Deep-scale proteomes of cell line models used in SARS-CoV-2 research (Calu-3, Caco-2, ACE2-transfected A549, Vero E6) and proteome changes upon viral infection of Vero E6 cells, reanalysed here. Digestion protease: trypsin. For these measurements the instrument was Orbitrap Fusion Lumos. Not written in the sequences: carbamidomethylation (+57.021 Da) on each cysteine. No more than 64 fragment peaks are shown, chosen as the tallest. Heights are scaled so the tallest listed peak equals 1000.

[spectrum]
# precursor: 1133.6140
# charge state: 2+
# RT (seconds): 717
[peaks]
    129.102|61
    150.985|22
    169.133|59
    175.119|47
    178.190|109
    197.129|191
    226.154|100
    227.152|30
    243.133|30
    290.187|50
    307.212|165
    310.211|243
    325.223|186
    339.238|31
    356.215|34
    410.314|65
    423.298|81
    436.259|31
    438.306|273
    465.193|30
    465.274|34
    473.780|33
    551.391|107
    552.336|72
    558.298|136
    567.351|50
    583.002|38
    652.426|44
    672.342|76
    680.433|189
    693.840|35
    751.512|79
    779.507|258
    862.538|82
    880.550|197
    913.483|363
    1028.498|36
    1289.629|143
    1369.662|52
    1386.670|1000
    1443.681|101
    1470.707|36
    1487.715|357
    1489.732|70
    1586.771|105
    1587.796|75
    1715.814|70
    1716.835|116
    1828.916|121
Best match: KPVILEVTPGGFDQINPATNR
Confidence: firm
Mods: none | Chemical formula: C101H164N28O31 | Precursor error: +0.8 ppm | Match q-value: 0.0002
Assigned peaks: 169.133: internal-PV-CO, 175.119: y1, 197.129: internal-PV, 226.154: b2, 243.133: internal-LE, 307.212: b3-H2O, 310.211: internal-PVI, 325.223: b3, 356.215: internal-ILE, 410.314: a4, 423.298: internal-PVIL, 438.306: b4, 551.391: b5, 552.336: internal-PVILE, 558.298: y5, 672.342: y6, 680.433: b6, 693.840: y13(2+), 779.507: b7, 862.538: b8-H2O, 880.550: b8, 913.483: y8, 1028.498: y9, 1289.629: y12, 1369.662: y13-NH3, 1386.670: y13, 1470.707: y14-NH3, 1487.715: y14, 1586.771: y15, 1715.814: y16, 1828.916: y17